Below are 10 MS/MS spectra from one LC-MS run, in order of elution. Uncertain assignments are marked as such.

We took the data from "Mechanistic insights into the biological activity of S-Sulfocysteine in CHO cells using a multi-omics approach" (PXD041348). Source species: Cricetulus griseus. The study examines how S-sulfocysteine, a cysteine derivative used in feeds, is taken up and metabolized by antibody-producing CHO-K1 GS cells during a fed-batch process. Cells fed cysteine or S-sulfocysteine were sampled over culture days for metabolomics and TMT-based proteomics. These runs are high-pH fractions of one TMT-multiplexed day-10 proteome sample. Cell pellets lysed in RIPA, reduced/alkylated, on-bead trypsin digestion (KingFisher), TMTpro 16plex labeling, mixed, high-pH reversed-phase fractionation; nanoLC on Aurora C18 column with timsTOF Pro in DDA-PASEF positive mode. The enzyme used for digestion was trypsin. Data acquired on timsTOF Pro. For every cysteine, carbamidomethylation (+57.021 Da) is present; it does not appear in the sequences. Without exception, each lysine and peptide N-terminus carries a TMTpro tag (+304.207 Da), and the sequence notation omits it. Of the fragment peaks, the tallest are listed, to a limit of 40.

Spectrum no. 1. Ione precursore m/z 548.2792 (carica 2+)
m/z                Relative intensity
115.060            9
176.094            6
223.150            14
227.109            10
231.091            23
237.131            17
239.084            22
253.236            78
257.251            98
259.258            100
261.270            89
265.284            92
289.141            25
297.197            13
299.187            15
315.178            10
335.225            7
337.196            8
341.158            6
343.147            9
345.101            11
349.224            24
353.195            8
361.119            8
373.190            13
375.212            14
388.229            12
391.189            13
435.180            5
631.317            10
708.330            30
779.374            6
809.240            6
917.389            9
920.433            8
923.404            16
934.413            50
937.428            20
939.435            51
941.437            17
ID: CGADVNR
Probability correct: 0.90
Mass error: -2.3 ppm
Ion assignments: 388.229 y3, 631.317 y6, 708.330 b4

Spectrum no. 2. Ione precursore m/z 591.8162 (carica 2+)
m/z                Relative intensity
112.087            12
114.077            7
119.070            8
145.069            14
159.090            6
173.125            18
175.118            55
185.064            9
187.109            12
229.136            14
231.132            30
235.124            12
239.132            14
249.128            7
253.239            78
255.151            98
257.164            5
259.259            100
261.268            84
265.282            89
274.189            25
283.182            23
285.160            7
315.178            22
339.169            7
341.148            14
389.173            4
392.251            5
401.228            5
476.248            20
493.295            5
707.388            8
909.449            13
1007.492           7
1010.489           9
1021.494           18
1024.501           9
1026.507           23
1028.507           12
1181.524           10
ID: STVDSDVR
Probability correct: 0.90
Mass error: -2.9 ppm
Ion assignments: 112.087 imm. R-NH3, 175.118 y1, 257.164 y2-NH3, 274.189 y2, 392.251 b1, 476.248 y4, 493.295 b2, 707.388 b4, 909.449 b6

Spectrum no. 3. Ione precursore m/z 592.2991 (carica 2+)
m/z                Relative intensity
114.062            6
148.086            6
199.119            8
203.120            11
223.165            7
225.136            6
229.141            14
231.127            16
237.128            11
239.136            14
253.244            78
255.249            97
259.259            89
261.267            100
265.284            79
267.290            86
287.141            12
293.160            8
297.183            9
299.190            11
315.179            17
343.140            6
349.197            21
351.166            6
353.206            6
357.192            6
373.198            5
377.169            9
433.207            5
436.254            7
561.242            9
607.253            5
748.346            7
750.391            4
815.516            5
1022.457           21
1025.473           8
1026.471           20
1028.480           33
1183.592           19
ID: MVSEEER
Probability correct: 0.90
Mass error: -3.3 ppm
Ion assignments: 433.207 y3, 436.254 b1, 748.346 y6, 1183.592 prec

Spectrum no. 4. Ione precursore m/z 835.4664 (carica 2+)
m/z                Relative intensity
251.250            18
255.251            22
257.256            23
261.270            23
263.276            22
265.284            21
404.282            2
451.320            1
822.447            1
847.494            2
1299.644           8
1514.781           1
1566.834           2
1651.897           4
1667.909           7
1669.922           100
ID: VTQVDNEEK
Probability correct: 0.90
Mass error: +0.2 ppm
Ion assignments: 404.282 b1, 451.320 y1, 847.494 b5, 1669.922 prec

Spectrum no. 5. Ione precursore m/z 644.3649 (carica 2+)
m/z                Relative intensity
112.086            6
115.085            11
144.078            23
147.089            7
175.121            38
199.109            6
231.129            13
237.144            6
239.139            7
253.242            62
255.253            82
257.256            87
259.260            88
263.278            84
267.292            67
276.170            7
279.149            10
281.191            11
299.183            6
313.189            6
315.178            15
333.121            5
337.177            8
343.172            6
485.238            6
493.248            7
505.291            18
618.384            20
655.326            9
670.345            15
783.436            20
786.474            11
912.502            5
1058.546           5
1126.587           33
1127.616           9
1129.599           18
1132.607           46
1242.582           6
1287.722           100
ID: AELPAPETR
Probability correct: 0.90
Mass error: -0.2 ppm
Ion assignments: 175.121 y1, 276.170 y2, 485.238 y4-NH3, 505.291 b2, 618.384 b3, 670.345 y6, 783.436 y7, 786.474 b5, 912.502 y8

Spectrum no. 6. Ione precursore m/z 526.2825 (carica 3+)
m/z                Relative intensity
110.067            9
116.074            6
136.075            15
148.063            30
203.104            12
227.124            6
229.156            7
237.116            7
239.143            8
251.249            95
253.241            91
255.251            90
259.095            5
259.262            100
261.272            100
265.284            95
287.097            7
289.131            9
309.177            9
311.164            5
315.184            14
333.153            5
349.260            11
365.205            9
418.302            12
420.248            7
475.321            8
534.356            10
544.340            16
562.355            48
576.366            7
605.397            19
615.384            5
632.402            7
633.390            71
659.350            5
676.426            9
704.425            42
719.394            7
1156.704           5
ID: DALDQAQQVER
Probability correct: 0.90
Mass error: +5.0 ppm
Ion assignments: 420.248 b1, 576.366 a3, 659.350 y5, 719.394 b4

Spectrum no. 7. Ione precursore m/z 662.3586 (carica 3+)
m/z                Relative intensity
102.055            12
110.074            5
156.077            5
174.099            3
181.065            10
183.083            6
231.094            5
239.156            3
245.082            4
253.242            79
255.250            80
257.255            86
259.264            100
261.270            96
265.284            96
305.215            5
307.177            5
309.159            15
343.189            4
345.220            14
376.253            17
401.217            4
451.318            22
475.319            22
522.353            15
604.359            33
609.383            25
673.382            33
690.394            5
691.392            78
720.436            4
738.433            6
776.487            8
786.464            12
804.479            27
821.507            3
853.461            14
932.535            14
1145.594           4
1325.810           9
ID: AVESIQAEDESAK
Probability correct: 0.99
Mass error: -3.5 ppm
Ion assignments: 102.055 imm. E, 305.215 tag ion, 376.253 b1, 451.318 y1, 475.319 b2, 522.353 y2, 604.359 b3, 609.383 y3, 673.382 b4-H2O, 691.392 b4, 738.433 y4, 776.487 a5, 786.464 b5-H2O, 804.479 b5, 853.461 y5, 932.535 b6

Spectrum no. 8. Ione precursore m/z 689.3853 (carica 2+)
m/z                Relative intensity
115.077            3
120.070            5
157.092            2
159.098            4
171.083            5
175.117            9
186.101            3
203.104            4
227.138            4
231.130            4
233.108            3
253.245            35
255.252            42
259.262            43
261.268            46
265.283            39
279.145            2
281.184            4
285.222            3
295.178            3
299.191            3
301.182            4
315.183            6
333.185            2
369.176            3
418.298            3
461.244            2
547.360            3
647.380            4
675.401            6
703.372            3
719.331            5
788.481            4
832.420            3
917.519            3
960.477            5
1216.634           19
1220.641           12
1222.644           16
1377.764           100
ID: IQELEQSAR
Probability correct: 0.90
Mass error: -1.7 ppm
Ion assignments: 175.117 y1, 231.130 y4 2+, 315.183 y3-H2O, 333.185 y3, 418.298 b1, 461.244 y4, 675.401 b3, 703.372 y6, 788.481 b4, 832.420 y7, 917.519 b5, 960.477 y8, 1377.764 prec

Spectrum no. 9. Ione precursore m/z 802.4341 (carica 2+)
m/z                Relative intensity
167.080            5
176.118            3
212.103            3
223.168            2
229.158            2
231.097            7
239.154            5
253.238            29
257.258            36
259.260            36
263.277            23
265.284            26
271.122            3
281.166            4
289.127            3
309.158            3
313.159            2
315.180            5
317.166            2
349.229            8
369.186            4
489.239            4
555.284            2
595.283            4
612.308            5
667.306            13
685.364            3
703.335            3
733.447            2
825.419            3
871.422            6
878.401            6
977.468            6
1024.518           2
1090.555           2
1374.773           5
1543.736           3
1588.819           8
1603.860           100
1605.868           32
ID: VLTDGELAPNDR
Probability correct: 0.60
Ion assignments: 685.364 y6, 733.447 b4, 871.422 y8, 1603.860 prec
Further peaks fit a co-eluting peptide: CSDPNVICEAQNVGPGEPR/3 at m/z 801.71, with 612.308 y6, 667.306 b3, 825.419 y8, 878.401 b5, 977.468 b6, 1024.518 y10, 1090.555 b7

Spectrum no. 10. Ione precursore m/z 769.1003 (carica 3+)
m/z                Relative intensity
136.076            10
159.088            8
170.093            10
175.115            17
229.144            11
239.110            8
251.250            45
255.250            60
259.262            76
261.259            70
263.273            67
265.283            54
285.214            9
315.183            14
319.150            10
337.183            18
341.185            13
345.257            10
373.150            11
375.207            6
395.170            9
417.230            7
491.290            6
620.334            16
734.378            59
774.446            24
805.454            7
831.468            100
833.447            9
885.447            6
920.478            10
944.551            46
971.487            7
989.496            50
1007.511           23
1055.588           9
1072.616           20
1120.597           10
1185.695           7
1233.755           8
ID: WENVSSILQIGGTIIGSAR
Probability correct: 0.99
Mass error: +1.2 ppm
Ion assignments: 491.290 b1, 620.334 b2, 734.378 b3, 774.446 y8, 805.454 a4, 831.468 y9, 833.447 b4, 920.478 b5, 944.551 y10, 989.496 b6-H2O, 1007.511 b6, 1055.588 y11-NH3, 1072.616 y11, 1120.597 b7, 1185.695 y12